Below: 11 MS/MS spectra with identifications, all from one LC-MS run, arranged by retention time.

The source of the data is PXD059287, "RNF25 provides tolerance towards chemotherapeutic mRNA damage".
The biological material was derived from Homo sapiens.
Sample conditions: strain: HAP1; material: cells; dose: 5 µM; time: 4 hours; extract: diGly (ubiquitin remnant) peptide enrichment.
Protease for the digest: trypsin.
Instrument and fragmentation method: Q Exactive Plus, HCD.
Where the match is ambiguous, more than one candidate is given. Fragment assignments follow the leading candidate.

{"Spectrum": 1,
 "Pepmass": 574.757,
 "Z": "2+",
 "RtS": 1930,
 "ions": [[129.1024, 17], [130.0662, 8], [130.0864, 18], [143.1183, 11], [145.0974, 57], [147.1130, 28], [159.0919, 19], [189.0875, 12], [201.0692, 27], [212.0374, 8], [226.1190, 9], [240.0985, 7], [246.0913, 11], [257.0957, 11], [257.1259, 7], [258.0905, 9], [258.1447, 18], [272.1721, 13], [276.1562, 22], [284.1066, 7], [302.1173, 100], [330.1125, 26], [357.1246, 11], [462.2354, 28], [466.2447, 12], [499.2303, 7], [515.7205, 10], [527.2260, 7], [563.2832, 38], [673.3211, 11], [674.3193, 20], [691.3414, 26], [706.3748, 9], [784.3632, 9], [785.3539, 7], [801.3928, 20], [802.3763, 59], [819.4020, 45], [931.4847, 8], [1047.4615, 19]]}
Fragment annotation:
147.1130  y1 +K
276.1562  y2 +E
462.2354  y3 +W
563.2832  y4 +T
691.3414  y5 +Q
819.4020  y6 +Q
1047.4615  y7 +C[+125.0477]
330.1125  b2 +TC[+125.0477]
129.1024  y1-H2O
130.0864  y1-NH3
258.1447  y2-H2O
674.3193  y5-NH3
801.3928  y6-H2O
802.3763  y6-NH3
515.7205  y7-NH3 2+
302.1173  a2
257.1259  int QQ
357.1246  int C[+125.0477]Q
159.0919  imm W
Candidate peptides:
1. TC[+125.0477]QQTWEK, fairly confident
Protein match: V-type proton ATPase subunit C 1 (ATP6V1C1, P21283)

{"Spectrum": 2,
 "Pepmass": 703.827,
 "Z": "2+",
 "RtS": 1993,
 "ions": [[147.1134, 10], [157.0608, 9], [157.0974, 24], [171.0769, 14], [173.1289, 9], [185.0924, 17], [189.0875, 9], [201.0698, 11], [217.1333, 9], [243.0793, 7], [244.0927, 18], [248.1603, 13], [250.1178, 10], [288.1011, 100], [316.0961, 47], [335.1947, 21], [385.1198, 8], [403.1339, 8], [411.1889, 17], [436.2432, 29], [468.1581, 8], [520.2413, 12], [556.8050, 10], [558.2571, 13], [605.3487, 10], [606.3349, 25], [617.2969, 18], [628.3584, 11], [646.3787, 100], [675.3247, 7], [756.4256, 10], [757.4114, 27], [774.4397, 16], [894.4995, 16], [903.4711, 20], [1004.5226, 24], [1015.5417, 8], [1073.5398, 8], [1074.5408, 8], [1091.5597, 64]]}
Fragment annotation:
147.1134  y1 +K
248.1603  y2 +T
335.1947  y3 +S
436.2432  y4 +T
646.3787  y6 +PL
774.4397  y7 +Q
903.4711  y8 +E
1004.5226  y9 +T
1091.5597  y10 +S
316.0961  b2 +SC[+125.0477]
403.1339  b3 +S
628.3584  y6-H2O
756.4256  y7-H2O
757.4114  y7-NH3
1073.5398  y10-H2O
1074.5408  y10-NH3
385.1198  b3-H2O
288.1011  a2
171.0769  int ST-H2O
189.0875  int ST
Candidate peptides:
1. SC[+125.0477]STEQPLTSTK, fairly confident
Protein match: Glutamine and serine-rich protein 1 (QSER1, Q2KHR3)

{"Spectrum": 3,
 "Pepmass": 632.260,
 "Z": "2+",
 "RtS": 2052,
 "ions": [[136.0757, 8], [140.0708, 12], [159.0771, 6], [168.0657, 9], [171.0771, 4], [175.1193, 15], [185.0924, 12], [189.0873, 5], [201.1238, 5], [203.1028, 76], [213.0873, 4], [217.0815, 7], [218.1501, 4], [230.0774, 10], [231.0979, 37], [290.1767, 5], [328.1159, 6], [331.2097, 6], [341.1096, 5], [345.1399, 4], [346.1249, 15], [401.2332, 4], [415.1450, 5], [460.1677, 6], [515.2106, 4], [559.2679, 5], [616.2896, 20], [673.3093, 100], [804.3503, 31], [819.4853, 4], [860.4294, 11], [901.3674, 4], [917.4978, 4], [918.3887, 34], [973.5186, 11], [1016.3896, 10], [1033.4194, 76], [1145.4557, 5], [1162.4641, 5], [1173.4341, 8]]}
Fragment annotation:
175.1193  y1 +R
331.2097  y3 +GV
559.2679  y4 +C[+125.0477]
616.2896  y5 +G
673.3093  y6 +G
804.3503  y7 +M
918.3887  y8 +N
1033.4194  y9 +D
1162.4641  y10 +E
231.0979  b2 +TE
346.1249  b3 +D
460.1677  b4 +N
901.3674  y8-NH3
1016.3896  y9-NH3
213.0873  b2-H2O
328.1159  b3-H2O
203.1028  a2
230.0774  int DN
Candidate peptides:
1. TEDNMGGC[+125.0477]GVR, fairly confident
Protein match: Intracellular hyaluronan-binding protein 4 (HABP4, Q5JVS0)

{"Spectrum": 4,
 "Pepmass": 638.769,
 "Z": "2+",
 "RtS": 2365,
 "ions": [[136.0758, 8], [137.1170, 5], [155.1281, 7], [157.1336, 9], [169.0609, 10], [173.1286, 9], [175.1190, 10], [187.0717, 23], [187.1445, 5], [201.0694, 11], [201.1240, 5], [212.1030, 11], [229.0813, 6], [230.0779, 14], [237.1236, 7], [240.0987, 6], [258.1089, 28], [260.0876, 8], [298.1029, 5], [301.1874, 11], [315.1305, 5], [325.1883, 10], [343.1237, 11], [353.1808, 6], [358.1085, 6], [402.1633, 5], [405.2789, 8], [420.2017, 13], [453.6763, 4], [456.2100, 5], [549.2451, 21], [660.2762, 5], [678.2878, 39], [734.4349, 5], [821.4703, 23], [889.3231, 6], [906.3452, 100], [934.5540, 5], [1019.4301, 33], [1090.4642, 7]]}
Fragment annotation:
175.1190  y1 +R
420.2017  y3 +NM
549.2451  y4 +E
678.2878  y5 +E
906.3452  y6 +C[+125.0477]
453.6763  y6 2+
1019.4301  y7 +L
1090.4642  y8 +A
187.0717  b2 +EG
258.1089  b3 +A
660.2762  y5-H2O
889.3231  y6-NH3
169.0609  b2-H2O
240.0987  b3-H2O
353.1808  b4-H2O
358.1085  int C[+125.0477]E
Candidate peptides:
1. EGALC[+125.0477]EENMR, fairly confident
Protein match: Elongation factor 2 (EEF2, P13639)

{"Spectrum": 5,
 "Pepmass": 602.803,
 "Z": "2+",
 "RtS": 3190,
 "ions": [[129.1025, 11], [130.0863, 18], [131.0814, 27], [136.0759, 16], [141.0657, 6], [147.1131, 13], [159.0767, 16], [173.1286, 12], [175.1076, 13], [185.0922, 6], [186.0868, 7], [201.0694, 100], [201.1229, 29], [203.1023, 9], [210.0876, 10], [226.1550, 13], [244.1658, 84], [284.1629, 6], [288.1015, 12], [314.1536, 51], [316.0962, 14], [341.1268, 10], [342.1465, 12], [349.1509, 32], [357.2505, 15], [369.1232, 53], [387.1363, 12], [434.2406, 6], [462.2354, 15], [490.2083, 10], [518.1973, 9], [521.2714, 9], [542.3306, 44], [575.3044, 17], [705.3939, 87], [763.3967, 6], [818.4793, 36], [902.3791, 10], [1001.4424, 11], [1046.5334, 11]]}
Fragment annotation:
147.1131  y1 +K
244.1658  y2 +P
357.2505  y3 +L
542.3306  y5 +GQ
705.3939  y6 +Y
818.4793  y7 +L
1046.5334  y8 +C[+125.0477]
159.0767  b2 +AS
387.1363  b3 +C[+125.0477]
129.1025  y1-H2O
130.0863  y1-NH3
226.1550  y2-H2O
141.0657  b2-H2O
369.1232  b3-H2O
131.0814  a2
186.0868  int GQ
288.1015  int SC[+125.0477]-CO
314.1536  int C[+125.0477]L-CO
316.0962  int SC[+125.0477]
342.1465  int C[+125.0477]L
349.1509  int YGQ
462.2354  int LYGQ
136.0759  imm Y
Candidate peptides:
1. ASC[+125.0477]LYGQLPK, fairly confident
Protein match: Glutathione S-transferase P (GSTP1, P09211)

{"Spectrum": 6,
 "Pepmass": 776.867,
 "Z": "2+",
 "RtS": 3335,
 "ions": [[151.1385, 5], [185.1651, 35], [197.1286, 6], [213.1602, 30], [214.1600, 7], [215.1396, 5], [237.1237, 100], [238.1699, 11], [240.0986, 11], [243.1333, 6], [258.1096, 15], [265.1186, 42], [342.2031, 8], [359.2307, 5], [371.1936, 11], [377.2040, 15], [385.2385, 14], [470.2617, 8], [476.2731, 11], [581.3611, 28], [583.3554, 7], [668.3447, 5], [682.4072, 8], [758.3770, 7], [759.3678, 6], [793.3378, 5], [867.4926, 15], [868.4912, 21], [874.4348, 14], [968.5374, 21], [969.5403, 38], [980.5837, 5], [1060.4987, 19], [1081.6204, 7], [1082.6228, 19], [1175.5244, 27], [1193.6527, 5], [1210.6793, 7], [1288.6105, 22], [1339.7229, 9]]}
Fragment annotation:
377.2040  y3 +TEK
476.2731  y4 +V
874.4348  y7 +GC[+125.0477]I
1060.4987  y9 +GE
1175.5244  y10 +D
1288.6105  y11 +L
265.1186  b2 +TY
237.1237  a2
Candidate peptides:
1. TYLDGEGC[+125.0477]IVTEK, fairly confident
Protein match: DNA polymerase delta subunit 3 (POLD3, Q15054)

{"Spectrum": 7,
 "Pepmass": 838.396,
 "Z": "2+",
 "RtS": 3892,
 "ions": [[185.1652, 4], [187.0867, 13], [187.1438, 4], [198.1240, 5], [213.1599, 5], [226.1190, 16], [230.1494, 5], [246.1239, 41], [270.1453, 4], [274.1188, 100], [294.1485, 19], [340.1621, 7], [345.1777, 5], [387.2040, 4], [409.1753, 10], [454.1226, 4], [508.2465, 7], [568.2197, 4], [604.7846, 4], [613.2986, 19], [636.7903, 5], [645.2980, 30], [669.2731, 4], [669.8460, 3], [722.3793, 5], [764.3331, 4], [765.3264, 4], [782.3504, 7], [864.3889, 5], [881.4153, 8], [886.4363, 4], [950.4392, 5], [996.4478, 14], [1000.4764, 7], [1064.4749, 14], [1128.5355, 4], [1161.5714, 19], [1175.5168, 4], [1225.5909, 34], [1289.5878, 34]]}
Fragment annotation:
294.1485  y2 +M[+15.9949]K
409.1753  y3 +D
508.2465  y4 +V
722.3793  y6 +TL
950.4392  y7 +C[+125.0477]
1064.4749  y8 +N
1289.5878  y10 +PQ
645.2980  y10 2+
274.1188  b2 +SW
387.2040  b3 +L
230.1494  y2-CH4SO
345.1777  y3-CH4SO
886.4363  y7-CH4SO
1000.4764  y8-CH4SO
1128.5355  y9-CH4SO
1175.5168  y9-NH3
1225.5909  y10-CH4SO
613.2986  y10-CH4SO 2+
636.7903  y10-NH3 2+
246.1239  a2
185.1652  int LV-CO
198.1240  int PQ-CO
213.1599  int LV
226.1190  int PQ
340.1621  int PQN
568.2197  int PQNC[+125.0477]
782.3504  int PQNC[+125.0477]TL
Candidate peptides:
1. SWLPQNC[+125.0477]TLVDM[+15.9949]K, fairly confident
Protein match: Bifunctional phosphoribosylaminoimidazole carboxylase/phosphoribosylaminoimidazole succinocarboxamide synthetase (PAICS, P22234)

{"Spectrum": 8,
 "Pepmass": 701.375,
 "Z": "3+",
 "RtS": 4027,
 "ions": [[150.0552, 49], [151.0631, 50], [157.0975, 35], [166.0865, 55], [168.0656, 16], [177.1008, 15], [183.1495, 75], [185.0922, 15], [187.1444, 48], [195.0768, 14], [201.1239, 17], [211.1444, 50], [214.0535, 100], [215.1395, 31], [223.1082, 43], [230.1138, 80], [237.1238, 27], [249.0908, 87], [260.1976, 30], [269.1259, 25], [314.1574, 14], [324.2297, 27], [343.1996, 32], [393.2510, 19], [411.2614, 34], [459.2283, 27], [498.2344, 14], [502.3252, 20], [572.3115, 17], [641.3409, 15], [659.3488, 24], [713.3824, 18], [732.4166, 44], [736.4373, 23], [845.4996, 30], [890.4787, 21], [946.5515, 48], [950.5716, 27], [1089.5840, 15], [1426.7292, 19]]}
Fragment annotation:
260.1976  y2 +LK
502.3252  y4 +LE
732.4166  y6 +TE
845.4996  y7 +L
946.5515  y8 +T
249.0908  b2 +TM(ox)
459.2283  b4 +PI
572.3115  b5 +L
659.3488  b6 +S
713.3824  y13-H2O 2+
185.0922  b2-CH4SO
641.3409  b6-H2O
269.1259  int PGN
324.2297  int PIL
343.1996  int QTL
411.2614  int PILS
498.2344  int PGNTQ
Candidate peptides:
1. TM(ox)PILSPGNTQTLTELELK, confident
Explained intensity: 38%
Bonds covered: 9 of 18
Protein match: Nuclear pore complex protein Nup85 (NUP85, Q9BW27)

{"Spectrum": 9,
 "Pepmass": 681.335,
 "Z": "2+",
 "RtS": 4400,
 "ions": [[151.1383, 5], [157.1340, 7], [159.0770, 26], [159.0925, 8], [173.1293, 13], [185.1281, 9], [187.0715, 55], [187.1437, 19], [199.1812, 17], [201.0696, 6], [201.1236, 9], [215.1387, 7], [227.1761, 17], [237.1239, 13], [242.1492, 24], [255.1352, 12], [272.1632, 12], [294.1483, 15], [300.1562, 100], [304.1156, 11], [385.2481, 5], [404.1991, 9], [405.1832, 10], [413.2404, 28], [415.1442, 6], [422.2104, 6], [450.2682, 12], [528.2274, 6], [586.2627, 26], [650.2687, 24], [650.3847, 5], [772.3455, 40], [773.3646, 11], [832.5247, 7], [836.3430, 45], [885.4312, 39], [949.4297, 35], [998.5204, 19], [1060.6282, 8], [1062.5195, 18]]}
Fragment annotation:
294.1483  y2 +M[+15.9949]K
422.2104  y3 +Q
650.2687  y4 +C[+125.0477]
836.3430  y5 +W
949.4297  y6 +L
1062.5195  y7 +L
187.0715  b2 +DA
300.1562  b3 +L
413.2404  b4 +L
404.1991  y3-H2O
405.1832  y3-NH3
586.2627  y4-CH4SO
772.3455  y5-CH4SO
885.4312  y6-CH4SO
998.5204  y7-CH4SO
159.0770  a2
272.1632  a3
385.2481  a4
157.1340  int AL-CO
185.1281  int AL
199.1812  int LL-CO
227.1761  int LL
415.1442  int WC[+125.0477]
528.2274  int LWC[+125.0477]
159.0925  imm W
Candidate peptides:
1. DALLLWC[+125.0477]QM[+15.9949]K, fairly confident

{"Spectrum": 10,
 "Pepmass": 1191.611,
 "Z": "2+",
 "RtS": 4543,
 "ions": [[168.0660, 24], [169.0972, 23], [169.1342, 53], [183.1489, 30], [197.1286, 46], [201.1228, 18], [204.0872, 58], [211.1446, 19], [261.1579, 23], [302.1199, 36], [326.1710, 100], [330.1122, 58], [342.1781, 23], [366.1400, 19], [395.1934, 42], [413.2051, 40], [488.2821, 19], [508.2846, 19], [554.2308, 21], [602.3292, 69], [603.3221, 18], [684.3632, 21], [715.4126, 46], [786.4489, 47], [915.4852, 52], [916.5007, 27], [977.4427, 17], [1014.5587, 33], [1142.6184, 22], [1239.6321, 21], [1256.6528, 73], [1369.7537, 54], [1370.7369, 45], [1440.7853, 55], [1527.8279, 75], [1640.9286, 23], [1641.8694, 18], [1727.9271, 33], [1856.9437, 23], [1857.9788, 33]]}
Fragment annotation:
261.1579  y2 +NK
488.2821  y4 +NL
602.3292  y5 +N
715.4126  y6 +L
786.4489  y7 +A
915.4852  y8 +E
1014.5587  y9 +V
1142.6184  y10 +Q
1256.6528  y11 +N
1369.7537  y12 +I
1440.7853  y13 +A
1527.8279  y14 +S
1640.9286  y15 +L
1727.9271  y16 +S
1856.9437  y17 +E
330.1122  b2 +TC[+125.0477]
1239.6321  y11-NH3
302.1199  a2
169.1342  int PV-CO
197.1286  int PV
201.1228  int SL
326.1710  int PVE
342.1781  int NQV
413.2051  int PVES
554.2308  int C[+125.0477]PVE
Candidate peptides:
1. TC[+125.0477]PVESLSAINQVEALNNLNK, fairly confident
Protein match: Dual E2 ubiquitin-conjugating enzyme/E3 ubiquitin-protein ligase BIRC6 (BIRC6, Q9NR09)

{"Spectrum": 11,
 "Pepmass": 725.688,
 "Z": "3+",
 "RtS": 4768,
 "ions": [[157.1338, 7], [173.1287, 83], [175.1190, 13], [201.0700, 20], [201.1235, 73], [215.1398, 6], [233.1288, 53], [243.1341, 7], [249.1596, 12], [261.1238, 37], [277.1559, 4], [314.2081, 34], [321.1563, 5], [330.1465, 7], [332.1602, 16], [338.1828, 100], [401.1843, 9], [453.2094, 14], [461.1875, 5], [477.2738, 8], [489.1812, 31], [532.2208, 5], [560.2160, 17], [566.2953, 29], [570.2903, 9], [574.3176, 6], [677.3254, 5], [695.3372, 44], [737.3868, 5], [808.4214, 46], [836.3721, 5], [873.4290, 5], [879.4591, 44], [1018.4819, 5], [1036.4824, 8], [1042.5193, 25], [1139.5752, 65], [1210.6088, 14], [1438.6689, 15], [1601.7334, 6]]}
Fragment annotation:
175.1190  y1 +R
338.1828  y2 +Y
453.2094  y3 +D
566.2953  y4 +L
695.3372  y5 +E
808.4214  y6 +L
879.4591  y7 +A
1042.5193  y8 +Y
1139.5752  y9 +P
570.2903  y9 2+
1210.6088  y10 +A
1438.6689  y11 +C[+125.0477]
1601.7334  y12 +Y
201.1235  b2 +TV
314.2081  b3 +L
477.2738  b4 +Y
737.3868  b6 +PY
1036.4824  b8 +C[+125.0477]A
321.1563  y2-NH3
677.3254  y5-H2O
173.1287  a2
215.1398  int LE-CO
233.1288  int YP-CO
243.1341  int LE
249.1596  int LY-CO
261.1238  int YP
277.1559  int LY
332.1602  int APY
489.1812  int PYC[+125.0477]
560.2160  int PYC[+125.0477]A
Candidate peptides:
1. TVLYPYC[+125.0477]APYALELDYR, fairly confident
Protein match: 2',5'-phosphodiesterase 12 (PDE12, Q6L8Q7)